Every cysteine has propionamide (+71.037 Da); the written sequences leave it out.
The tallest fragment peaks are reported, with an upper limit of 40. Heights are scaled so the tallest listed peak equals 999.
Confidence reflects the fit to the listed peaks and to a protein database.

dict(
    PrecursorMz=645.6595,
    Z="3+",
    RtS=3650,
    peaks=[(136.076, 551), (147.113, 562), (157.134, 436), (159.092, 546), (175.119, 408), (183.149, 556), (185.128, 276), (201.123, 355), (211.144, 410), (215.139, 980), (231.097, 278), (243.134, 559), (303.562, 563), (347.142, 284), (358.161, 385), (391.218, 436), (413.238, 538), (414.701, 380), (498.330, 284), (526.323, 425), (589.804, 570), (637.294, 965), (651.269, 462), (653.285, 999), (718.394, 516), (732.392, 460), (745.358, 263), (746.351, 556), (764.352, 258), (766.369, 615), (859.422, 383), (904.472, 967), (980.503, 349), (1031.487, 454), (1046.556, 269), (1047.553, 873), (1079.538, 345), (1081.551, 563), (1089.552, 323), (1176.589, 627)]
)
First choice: RPDFQTTGQWDVITE(me)K
Estimated confidence: low
Measured neutral mass: 1933.957 Da
Fragment matches: 147.113 = y1, 159.092 = imm. W, 391.218 = y3, 414.701 = b7-H2O 2+, 718.394 = y6, 745.358 = b6, 904.472 = y7, 1031.487 = b9, 1089.552 = y9

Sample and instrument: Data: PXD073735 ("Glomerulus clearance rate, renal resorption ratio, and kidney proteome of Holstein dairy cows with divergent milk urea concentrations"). Species of origin: Bos taurus. Sample details: strain: German Holstein; material: kidney cortex and medulla; medium: total mixed ration, 15% crude protein. Cleaved with trypsin. Instrument | Q Exactive HF.